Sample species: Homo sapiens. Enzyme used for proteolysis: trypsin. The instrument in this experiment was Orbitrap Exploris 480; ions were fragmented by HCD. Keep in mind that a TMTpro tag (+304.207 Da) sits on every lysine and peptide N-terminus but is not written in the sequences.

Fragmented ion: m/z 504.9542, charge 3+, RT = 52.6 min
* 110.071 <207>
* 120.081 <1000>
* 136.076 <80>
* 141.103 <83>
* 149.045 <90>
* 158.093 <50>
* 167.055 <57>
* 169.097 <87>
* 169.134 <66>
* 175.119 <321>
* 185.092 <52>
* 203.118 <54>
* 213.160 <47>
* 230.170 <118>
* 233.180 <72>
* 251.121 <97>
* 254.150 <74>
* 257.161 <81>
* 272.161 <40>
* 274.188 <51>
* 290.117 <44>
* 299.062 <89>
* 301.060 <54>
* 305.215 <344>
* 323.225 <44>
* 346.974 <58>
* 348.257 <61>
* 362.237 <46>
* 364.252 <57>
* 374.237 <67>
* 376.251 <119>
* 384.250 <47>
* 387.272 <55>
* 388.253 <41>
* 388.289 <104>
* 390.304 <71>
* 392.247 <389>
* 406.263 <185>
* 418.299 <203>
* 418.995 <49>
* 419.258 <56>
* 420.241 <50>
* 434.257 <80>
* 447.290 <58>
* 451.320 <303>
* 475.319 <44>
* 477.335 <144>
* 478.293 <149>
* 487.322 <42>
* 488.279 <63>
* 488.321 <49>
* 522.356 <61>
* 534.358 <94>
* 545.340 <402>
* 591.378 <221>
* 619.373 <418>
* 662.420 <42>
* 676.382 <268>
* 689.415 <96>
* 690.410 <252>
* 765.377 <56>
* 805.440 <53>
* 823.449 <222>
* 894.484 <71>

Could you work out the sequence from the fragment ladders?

With a charge of 3+, the precursor at m/z 504.9542 amounts to 1511.841 Da as a neutral molecule.

y ladder, starting at 19.018 for water plus a proton, read from the C-terminus:
y1 175.119: +156.101 = R
y2 274.188: +99.069 = V
y3 387.272: +113.084 = L/I
y4 488.321: +101.049 = T
y5 545.340: +57.019 = G
y6 676.382: +131.042 = M
y7 823.449: +147.067 = F
y8 894.484: +71.035 = A
MH+ exceeds the last y ion by 618.36, corresponding to a mass that would fit Q + W, after taking off the terminal +304.21

The b ions, taken from the N-terminus, build up from a proton (1.007):
b1 392.247: +391.240 = S with the terminal +304.21
b3 619.373: +227.126 = a mass that would fit A + R, or L/I + N, or Q + V
b4 690.410: +71.037 = A

Putting the steps together: S<227.126>AFMGTLVR. This is not a full sequence. L = Leu or Ile.

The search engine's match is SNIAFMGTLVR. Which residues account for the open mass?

227.126 Da is NI, whose residues add up to 227.127.
Calculated mass 1511.845 Da; observed 1511.841 Da.

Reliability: confident, 99%
Labelled peaks: 120.081 -> immonium F, 158.093 -> y1-NH3, 175.119 -> y1, 213.160 -> internal LV, 254.150 -> internal GTL-H2O, 257.161 -> y2-NH3, 272.161 -> internal GTL, 274.188 -> y2, 290.117 -> internal MGT, 305.215 -> tag ion, 364.252 -> a1, 387.272 -> y3, 392.247 -> b1, 478.293 -> a2, 488.279 -> b2-H2O, 488.321 -> y4, 545.340 -> y5, 591.378 -> a3, 619.373 -> b3, 662.420 -> a4, 676.382 -> y6, 690.410 -> b4, 805.440 -> y7-H2O, 823.449 -> y7, 894.484 -> y8